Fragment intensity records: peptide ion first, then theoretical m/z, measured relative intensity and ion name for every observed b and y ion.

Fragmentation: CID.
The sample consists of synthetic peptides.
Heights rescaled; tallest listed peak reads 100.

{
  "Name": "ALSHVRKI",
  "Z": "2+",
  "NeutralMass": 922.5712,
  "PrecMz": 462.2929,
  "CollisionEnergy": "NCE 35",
  "Mz": [185.128,260.197,272.160,326.716,370.232,396.746,409.219,416.298,426.774,508.288,515.366,652.425,664.389,739.457],
  "intensity": [9,4,3,33,100,43,6,16,16,7,24,15,7,29],
  "label": ["b2","y2","b3","y5²⁺","y6²⁺","b7²⁺","b4","y3","y7²⁺","b5","y4","y5","b6","y6"]
}

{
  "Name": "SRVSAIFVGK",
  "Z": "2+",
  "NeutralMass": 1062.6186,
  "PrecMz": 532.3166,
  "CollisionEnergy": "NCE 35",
  "Mz": [204.134,244.140,303.203,343.209,381.219,430.241,430.753,450.271,459.264,488.801,501.278,563.355,614.362,634.392,721.424,761.430,820.493,860.499,917.520],
  "intensity": [39,6,25,1,3,3,3,30,13,6,19,4,49,5,6,75,18,100,86],
  "label": ["y2","b2","y3","b3","b7²⁺","b4","b8²⁺","y4","b9²⁺","y9²⁺","b5","y5","b6","y6","y7","b7","y8","b8","b9"]
}

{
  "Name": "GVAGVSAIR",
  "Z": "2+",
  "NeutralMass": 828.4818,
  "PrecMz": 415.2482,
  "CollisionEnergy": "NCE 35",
  "Mz": [157.097,175.119,223.640,228.134,273.174,285.156,288.203,301.685,337.203,359.240,384.224,386.737,446.272,471.256,542.293,545.341,602.362,655.377,673.399],
  "intensity": [24,11,2,18,2,10,14,4,40,19,77,7,100,14,6,19,40,6,79],
  "label": ["b2","y1","y4²⁺","b3","y5²⁺","b4","y2","y6²⁺","y7²⁺","y3","b5","y8²⁺","y4","b6","b7","y5","y6","b8","y7"]
}

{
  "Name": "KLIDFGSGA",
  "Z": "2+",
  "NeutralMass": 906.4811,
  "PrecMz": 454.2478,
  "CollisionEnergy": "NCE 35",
  "Mz": [147.076,234.108,242.186,291.130,337.697,355.270,381.213,409.724,438.198,470.297,553.225,617.366,666.309,674.387,761.419,779.393,818.441],
  "intensity": [18,9,11,28,11,100,3,8,57,63,98,59,20,16,52,2,25],
  "label": ["y2","y3","b2","y4","b6²⁺","b3","b7²⁺","b8²⁺","y5","b4","y6","b5","y7","b6","b7","y8","b8"]
}

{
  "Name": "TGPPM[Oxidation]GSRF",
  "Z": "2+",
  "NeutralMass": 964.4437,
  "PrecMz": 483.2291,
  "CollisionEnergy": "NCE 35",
  "Mz": [322.187,400.690,404.195,409.219,432.705,466.241,500.217,710.329,807.382],
  "intensity": [1,5,100,2,6,5,1,7,2],
  "label": ["y2","b8²⁺","y7²⁺","y3","y8²⁺","y4","b5","y6","y7"]
}

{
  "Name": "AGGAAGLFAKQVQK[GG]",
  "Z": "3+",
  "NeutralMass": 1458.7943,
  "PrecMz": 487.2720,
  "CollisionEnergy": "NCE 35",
  "Mz": [186.087,244.645,257.124,261.156,328.162,372.722,385.183,389.214,408.240,422.737,481.775,498.267,536.301,538.317,566.827,600.330,602.346,616.341,637.864,645.336,666.375,694.886,716.373,744.436,815.473,844.468,1071.595],
  "intensity": [4,1,7,14,8,6,1,5,3,2,36,2,6,4,21,8,54,2,13,6,100,27,1,1,2,1,2],
  "label": ["b3","y3²⁺","b4","y1","b5","y5²⁺","b6","y2","y6²⁺","b10²⁺","y7²⁺","b7","b12²⁺","y8²⁺","y9²⁺","b13²⁺","y10²⁺","y4","y11²⁺","b8","y12²⁺","y13²⁺","b9","y5","y6","b10","b12"]
}